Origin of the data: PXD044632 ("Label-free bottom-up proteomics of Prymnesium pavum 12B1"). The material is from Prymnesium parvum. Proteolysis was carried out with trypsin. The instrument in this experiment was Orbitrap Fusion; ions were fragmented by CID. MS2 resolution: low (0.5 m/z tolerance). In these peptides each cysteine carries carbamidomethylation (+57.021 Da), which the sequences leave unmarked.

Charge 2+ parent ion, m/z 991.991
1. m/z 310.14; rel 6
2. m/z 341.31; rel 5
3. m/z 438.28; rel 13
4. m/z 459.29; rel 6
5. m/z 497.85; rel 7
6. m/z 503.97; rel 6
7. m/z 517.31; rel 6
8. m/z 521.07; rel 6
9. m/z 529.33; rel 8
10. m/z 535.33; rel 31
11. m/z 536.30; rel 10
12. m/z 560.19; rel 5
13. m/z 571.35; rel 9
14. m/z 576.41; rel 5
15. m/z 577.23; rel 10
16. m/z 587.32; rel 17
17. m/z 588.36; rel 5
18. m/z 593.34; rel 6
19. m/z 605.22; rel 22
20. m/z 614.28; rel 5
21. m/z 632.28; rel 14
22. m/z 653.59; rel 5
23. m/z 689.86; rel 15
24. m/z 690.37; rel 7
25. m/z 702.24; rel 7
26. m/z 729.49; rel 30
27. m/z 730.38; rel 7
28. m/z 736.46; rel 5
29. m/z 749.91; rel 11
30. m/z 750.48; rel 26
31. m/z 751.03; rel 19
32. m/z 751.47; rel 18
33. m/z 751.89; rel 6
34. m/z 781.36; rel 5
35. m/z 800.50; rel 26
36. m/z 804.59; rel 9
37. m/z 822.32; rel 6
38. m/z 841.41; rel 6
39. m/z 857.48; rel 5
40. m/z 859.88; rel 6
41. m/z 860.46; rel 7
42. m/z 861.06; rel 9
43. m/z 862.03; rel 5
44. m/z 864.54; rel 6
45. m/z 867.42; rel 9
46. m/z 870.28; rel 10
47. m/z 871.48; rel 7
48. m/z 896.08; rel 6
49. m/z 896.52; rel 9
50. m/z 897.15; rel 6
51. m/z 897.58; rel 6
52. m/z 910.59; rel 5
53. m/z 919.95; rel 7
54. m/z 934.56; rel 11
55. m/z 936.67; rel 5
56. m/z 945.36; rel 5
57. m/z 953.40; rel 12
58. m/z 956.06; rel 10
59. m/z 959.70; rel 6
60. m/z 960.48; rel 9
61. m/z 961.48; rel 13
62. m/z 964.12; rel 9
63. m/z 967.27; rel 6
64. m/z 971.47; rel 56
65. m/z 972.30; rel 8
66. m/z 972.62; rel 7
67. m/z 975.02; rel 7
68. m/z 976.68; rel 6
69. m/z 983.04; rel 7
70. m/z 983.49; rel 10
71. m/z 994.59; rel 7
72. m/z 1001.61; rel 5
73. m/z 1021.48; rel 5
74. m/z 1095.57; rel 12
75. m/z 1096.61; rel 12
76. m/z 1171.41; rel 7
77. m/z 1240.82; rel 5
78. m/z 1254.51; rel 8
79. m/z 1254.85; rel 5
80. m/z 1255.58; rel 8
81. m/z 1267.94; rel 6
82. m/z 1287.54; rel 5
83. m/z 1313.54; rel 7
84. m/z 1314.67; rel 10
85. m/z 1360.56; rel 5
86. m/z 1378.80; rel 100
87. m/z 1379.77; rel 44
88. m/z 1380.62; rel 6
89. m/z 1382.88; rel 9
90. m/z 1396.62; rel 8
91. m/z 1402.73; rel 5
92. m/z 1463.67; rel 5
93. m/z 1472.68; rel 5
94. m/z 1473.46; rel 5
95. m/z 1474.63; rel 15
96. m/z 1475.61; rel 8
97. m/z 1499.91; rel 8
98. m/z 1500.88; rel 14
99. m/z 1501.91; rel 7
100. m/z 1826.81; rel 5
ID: GEMTWPWTPPAPPPPPPK - 99%
Modified residues: none | Matched intensity: 48% | From protein: NAD(P) transhydrogenase, mitochondrial (AB1Y20_018514, A0AB34JNV4) | Residues: 397-414 | Measured neutral mass: 1981.967 Da
Marked peaks: 341.31: y3, 438.28: y4, 497.85: y10++, 517.31: y5-H2O, 535.33: y5, 536.30: y5 isotope, 577.23: a5, 587.32: b5-H2O, 588.36: b5-H2O isotope, 605.22: b5, 614.28: y6-H2O, 632.28: y6 or y12-H2O++, 689.86: y13++, 702.24: b6, 729.49: y7, 730.38: y7 isotope, 800.50: y8, 860.46: a7, 870.28: b7-H2O, 871.48: b7-H2O isotope, 961.48: a8, 971.47: b8-H2O, 972.30: b8-H2O isotope, 983.04: prec-H2O++, 994.59: y10, 1095.57: y11, 1254.51: b11, 1378.80: y13, 1379.77: y13 isotope